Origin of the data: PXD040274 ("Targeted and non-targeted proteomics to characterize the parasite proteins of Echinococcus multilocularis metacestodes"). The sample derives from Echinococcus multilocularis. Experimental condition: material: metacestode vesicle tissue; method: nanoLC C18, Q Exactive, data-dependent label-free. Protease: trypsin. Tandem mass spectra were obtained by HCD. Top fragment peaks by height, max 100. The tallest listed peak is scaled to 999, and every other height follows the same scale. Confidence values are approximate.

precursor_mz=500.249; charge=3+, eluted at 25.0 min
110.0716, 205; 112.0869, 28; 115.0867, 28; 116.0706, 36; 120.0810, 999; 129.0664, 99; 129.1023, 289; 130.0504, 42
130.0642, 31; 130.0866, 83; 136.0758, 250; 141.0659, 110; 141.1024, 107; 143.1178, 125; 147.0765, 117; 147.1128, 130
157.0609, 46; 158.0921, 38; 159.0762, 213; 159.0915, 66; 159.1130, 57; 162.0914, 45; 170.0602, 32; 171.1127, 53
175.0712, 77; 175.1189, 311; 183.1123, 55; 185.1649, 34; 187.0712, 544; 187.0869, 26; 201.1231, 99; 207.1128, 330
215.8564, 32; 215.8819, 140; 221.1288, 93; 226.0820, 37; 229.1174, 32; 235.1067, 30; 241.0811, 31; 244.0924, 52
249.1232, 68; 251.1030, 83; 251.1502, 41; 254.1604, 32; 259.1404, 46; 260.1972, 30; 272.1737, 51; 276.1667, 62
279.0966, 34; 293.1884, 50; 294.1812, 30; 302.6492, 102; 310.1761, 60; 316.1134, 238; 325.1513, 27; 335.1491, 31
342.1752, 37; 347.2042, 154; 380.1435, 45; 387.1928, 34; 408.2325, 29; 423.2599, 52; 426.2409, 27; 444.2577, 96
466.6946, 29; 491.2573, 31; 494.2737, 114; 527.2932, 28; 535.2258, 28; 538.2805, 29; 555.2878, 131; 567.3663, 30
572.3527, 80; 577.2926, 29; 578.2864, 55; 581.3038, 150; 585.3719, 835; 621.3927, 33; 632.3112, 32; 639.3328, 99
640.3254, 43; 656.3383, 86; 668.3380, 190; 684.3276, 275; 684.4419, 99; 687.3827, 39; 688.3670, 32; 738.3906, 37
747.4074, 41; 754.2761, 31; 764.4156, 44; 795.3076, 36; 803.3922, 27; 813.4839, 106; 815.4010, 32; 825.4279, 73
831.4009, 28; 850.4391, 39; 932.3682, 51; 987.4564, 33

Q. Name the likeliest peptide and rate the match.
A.
1) RPATEEFSSFATR (confidence 0.99)

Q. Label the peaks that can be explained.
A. 112.0869 [immonium R-NH3], 120.0810 [immonium F], 158.0921 [y1-NH3], 175.1189 [y1], 254.1604 [b2], 259.1404 [y2-NH3], 276.1667 [y2], 347.2042 [y3], 408.2325 [b4-H2O], 426.2409 [b4], 494.2737 [y4], 527.2932 [a5], 555.2878 [b5], 581.3038 [y5], 656.3383 [a6], 668.3380 [y6], 684.3276 [b6], 815.4010 [y7], 831.4009 [b7], 987.4564 [b9-H2O]
Likely also present: GEEVPTLVR, 2+, precursor 500.28. Ions: 187.0712 [b2], 316.1134 [b3], 585.3719 [y5], 684.4419 [y6], 813.4839 [y7]